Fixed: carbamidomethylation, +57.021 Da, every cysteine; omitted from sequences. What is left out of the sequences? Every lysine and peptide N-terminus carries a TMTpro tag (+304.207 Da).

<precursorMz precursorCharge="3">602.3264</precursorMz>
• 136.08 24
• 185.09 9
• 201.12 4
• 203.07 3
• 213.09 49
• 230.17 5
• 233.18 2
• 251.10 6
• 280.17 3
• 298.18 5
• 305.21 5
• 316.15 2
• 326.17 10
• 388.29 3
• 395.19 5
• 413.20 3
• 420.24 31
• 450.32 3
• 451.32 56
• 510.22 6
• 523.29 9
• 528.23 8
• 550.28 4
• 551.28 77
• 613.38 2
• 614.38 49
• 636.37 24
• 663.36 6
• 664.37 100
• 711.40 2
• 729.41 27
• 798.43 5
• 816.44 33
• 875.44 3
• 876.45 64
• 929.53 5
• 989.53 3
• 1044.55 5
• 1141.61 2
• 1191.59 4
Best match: DMIPDLSDYK
Reliability: firm, 99%
Calculated mass: 1803.9574 Da | Error: -0.0 ppm | Bonds covered: 9 of 9
Fragment ions: y1 +K 451.32, y2 +Y 614.38, y3 +D 729.41, y4 +S 816.44, y5 +L 929.53, y6 +D 1044.55, y7 +P 1141.61, b1 +D 420.24, b2 +M 551.28, b3 +I 664.37, b5 +PD 876.45, b6 +L 989.53, b8 +SD 1191.59, y3-18 711.40, y4-18 798.43, a2 523.29, a3 636.37, internal PD-28 185.09, internal LS 201.12, internal SD 203.07, internal PD 213.09, internal DLS 316.15, internal IPD 326.17, internal PDLS 413.20, internal PDLSD 528.23, Imm-Y 136.08, intact tag 305.21

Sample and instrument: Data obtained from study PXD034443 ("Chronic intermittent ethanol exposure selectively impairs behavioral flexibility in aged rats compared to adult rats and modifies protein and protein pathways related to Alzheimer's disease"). The sample comes from Rattus norvegicus. Sample details: material: hippocampus; time: young adult (8 weeks old at start); tmt mix: ethanol gavage and water gavage rats; fraction: 1. The digest was prepared with trypsin. Instrument = Q Exactive HF.